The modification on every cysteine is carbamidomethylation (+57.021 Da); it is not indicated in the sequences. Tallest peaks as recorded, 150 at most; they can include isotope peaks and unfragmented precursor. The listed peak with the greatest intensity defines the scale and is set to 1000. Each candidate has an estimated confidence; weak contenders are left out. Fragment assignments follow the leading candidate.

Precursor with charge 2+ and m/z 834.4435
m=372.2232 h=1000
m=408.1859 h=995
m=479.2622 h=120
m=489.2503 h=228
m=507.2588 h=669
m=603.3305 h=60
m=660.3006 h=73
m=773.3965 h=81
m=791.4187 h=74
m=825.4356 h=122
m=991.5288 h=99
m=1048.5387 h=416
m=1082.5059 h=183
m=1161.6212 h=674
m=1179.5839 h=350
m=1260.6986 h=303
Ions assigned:
y4 372.22
y10 991.53
y11 1048.54
y12 1161.62
y13 1260.70
b3 408.19
b4 507.26
b7 791.42
b4-18 489.25
b7-18 773.40
b11-18 1179.58
a4 479.26
parent-18(2+) 825.44
Candidates, best first:
* [Formyl]-HELVLGNTFSAVPGAK | 40%

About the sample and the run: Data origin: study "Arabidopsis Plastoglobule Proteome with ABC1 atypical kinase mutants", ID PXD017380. Material from Arabidopsis thaliana was analysed. Recorded for this sample: strain: Col-0; time: 2.5 weeks growth; medium: soil, 16 hour photoperiod. Peptides were produced with trypsin as the protease. The mass spectrometer was Q Exactive.